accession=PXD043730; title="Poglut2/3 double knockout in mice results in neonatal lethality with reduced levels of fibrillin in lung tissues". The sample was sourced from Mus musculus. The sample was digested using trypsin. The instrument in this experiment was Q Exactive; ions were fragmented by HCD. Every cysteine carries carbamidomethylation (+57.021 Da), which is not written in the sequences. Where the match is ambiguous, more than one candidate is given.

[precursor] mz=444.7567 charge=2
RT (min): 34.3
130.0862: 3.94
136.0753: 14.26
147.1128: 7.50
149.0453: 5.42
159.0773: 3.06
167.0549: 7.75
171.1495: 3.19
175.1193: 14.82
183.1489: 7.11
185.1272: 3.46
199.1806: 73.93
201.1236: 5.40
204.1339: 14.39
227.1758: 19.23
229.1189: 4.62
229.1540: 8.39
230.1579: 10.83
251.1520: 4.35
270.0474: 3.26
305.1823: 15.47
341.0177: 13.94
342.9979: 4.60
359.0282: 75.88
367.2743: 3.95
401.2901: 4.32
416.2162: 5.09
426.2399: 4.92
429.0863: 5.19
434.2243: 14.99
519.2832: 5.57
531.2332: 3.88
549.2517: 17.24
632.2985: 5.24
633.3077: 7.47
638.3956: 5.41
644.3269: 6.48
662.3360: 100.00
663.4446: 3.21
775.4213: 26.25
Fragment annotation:
147.1128 → y1 +K
204.1339 → y2 +G
305.1823 → y3 +T
434.2243 → y4 +E
549.2517 → y5 +D
662.3360 → y6 +L
775.4213 → y7 +I
227.1758 → b2 +II
130.0862 → y1-NH3
416.2162 → y4-H2O
644.3269 → y6-H2O
199.1806 → a2
159.0773 → int(TG)
201.1236 → int(LD-CO)
229.1189 → int(LD)
Peptide call: IILDETGK
Probability correct: 0.99
Could also be: none
Mass error: +2.8 ppm; Share of listed intensity explained: 58%; Cleavages seen: 7 of 7; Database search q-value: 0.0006; Protein: ADAMTS-like 3 (Adamtsl3, G3UXC7); Residues: 1254-1261; Species: Mus musculus